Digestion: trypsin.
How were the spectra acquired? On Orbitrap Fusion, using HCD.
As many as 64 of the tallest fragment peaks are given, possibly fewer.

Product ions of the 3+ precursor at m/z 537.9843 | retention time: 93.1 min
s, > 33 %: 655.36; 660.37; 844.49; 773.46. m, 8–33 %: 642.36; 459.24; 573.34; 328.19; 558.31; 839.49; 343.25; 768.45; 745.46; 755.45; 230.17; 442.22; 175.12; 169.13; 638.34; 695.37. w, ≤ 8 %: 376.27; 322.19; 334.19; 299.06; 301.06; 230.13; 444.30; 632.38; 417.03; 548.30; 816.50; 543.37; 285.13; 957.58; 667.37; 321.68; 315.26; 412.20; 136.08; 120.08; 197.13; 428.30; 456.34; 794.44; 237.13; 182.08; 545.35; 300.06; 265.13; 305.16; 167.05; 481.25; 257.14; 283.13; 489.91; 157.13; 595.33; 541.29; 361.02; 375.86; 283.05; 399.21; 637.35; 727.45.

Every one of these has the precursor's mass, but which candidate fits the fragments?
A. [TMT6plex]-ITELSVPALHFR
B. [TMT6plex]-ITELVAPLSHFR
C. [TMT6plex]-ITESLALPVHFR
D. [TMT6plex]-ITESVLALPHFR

[TMT6plex]-ITESLALPVHFR (C). The number of matched b and y ions is 9 for A, 7 for B, 16 for C and 8 for D.

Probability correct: 99%
Interpreted peaks: 120.08 = immonium F; 169.13 = int PV-CO; 175.12 = y1; 197.13 = int PV; 230.13 = y3²⁺; 230.17 = cleaved tag; 237.13 = int VH; 257.14 = int HF-CO; 285.13 = int HF; 305.16 = y2-NH3; 315.26 = a1; 322.19 = y2; 328.19 = y5²⁺; 334.19 = int PVH; 343.25 = b1; 442.22 = y3-NH3; 444.30 = b2; 459.24 = y3; 481.25 = int PVHF; 541.29 = y4-NH3; 545.35 = a3; 558.31 = y4; 573.34 = b3; 632.38 = a4; 638.34 = y5-NH3; 642.36 = b4-H2O; 655.36 = y5; 660.37 = b4; 745.46 = a5; 755.45 = b5-H2O; 768.45 = y6; 773.46 = b5; 816.50 = a6; 839.49 = y7; 844.49 = b6; 957.58 = b7